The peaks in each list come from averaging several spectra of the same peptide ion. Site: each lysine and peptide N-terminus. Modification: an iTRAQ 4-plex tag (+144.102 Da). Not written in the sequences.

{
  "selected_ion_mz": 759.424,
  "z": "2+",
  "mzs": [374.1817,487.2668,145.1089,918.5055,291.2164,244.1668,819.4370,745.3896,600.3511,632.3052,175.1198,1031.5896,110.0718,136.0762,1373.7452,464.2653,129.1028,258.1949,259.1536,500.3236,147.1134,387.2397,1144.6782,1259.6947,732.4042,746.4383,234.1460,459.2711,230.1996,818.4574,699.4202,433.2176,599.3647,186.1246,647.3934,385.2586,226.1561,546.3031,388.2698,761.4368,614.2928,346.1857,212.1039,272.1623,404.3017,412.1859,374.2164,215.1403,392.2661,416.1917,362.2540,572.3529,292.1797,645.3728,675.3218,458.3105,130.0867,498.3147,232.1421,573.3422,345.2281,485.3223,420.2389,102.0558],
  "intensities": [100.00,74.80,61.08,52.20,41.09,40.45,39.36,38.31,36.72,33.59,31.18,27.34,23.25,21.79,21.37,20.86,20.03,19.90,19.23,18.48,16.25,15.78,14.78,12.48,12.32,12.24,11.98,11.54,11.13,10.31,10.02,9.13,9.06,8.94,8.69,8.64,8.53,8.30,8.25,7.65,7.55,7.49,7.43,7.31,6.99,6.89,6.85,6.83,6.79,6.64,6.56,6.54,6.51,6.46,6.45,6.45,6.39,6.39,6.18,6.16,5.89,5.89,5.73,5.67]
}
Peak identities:
* 145.1089 = intact tag
* 175.1198 = y1+
* 259.1536 = b1+
* 346.1857 = y3+
* 374.1817 = b2+
* 416.1917 = y4-NH3+
* 433.2176 = y4+
* 459.2711 = a3+
* 487.2668 = b3+
* 546.3031 = y5+
* 572.3529 = a4+
* 600.3511 = b4+
* 645.3728 = y6+
* 699.4202 = b5+
* 732.4042 = y7+
* 819.4370 = y8+
* 918.5055 = y9+
* 1031.5896 = y10+
* 1144.6782 = y11+
* 1259.6947 = y12+
Sequence: NDLIVSSVLSGNR
Confidence in the match: very high
PTMs: only the fixed ones

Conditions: In terms of species, the sample is from Plasmodium falciparum. Fragmentation mode: HCD.